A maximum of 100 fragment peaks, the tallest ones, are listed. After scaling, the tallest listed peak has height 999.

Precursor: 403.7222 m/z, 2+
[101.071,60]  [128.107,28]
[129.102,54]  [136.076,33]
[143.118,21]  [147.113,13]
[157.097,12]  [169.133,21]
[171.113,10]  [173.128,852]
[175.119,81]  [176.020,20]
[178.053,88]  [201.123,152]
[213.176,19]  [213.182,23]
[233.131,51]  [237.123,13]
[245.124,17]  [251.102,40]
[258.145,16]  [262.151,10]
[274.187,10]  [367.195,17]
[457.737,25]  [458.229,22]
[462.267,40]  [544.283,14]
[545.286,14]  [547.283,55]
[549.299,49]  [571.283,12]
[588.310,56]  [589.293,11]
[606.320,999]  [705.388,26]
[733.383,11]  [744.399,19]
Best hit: TVGSSISR
Assignment confidence: almost certain
Modified residues: none
Precursor error: +0.6 ppm
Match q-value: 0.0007
Cleavage: one end was not made by the enzyme
Residues the ladder does not order: S5-I6
Explained peaks:
  129.102 int(VG-CO)
  157.097 int(VG)
  173.128 a2+
  175.119 y1+
  201.123 b2+
  245.124 y2-NH3+
  258.145 b3+
  262.151 y2+
  462.267 y4+
  549.299 y5+
  588.310 y6-H2O+
  589.293 y6-NH3+
  606.320 y6+
  705.388 y7+

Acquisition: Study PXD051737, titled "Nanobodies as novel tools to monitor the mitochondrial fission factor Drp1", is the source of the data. Sample: Homo sapiens. Conditions of this sample: strain: U2OS; material: cell lysate pull-down (bound fraction); extract: nanotrap immunoprecipitation. For digestion, trypsin was used. Acquisition instrument: Q Exactive HF. Note that fragments of known charge are reported as if singly charged.